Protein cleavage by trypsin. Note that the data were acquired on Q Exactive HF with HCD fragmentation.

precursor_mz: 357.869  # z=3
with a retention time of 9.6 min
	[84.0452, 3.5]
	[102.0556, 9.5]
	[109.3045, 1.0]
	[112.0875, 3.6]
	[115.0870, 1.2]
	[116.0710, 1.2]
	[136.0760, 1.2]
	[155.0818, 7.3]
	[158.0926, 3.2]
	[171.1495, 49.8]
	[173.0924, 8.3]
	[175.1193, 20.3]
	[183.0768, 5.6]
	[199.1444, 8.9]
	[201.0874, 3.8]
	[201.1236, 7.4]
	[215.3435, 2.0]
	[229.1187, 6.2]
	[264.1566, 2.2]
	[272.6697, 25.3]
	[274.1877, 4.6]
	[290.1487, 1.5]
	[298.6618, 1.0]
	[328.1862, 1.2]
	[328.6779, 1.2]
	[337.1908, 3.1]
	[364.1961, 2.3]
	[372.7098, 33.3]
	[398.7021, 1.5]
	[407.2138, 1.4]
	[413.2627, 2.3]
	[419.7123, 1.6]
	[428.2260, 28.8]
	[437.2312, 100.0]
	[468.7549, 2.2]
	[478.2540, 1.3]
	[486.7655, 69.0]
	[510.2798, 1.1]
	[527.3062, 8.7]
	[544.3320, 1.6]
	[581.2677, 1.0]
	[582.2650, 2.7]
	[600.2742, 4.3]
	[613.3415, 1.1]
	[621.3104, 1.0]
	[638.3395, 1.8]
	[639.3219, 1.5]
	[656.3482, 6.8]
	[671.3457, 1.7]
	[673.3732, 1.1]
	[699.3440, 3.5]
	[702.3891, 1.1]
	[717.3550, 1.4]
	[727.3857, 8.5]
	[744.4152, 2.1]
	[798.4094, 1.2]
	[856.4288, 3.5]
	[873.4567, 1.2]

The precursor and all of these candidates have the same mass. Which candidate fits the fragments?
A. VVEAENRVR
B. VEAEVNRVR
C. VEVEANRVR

A; VVEAENRVR. How many b and y ions match? 14 for A, 7 for B and 10 for C.

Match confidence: 0.99
Assigned peaks:
* 84.05 = imm(E-H2O)
* 102.06 = imm(E)
* 112.09 = imm(R-NH3)
* 158.09 = y1-NH3
* 171.15 = a2
* 173.09 = int(EA-CO)
* 175.12 = y1
* 183.08 = int(EA-H2O)
* 199.14 = b2
* 201.09 = int(EA)
* 201.12 = int(VE-CO)
* 229.12 = int(VE)
* 264.16 = y4-NH3^2
* 272.67 = y4^2
* 274.19 = y2
* 328.19 = b3
* 328.68 = y5-NH3^2
* 337.19 = y5^2
* 364.20 = y6-NH3^2
* 372.71 = y6^2
* 413.26 = y3-NH3
* 428.23 = y7-H2O^2
* 437.23 = y7^2
* 478.25 = y8-NH3^2
* 486.77 = y8^2
* 527.31 = y4-NH3
* 544.33 = y4
* 656.35 = y5-NH3
* 673.37 = y5
* 727.39 = y6-NH3
* 744.42 = y6
* 798.41 = b7
* 856.43 = y7-NH3
* 873.46 = y7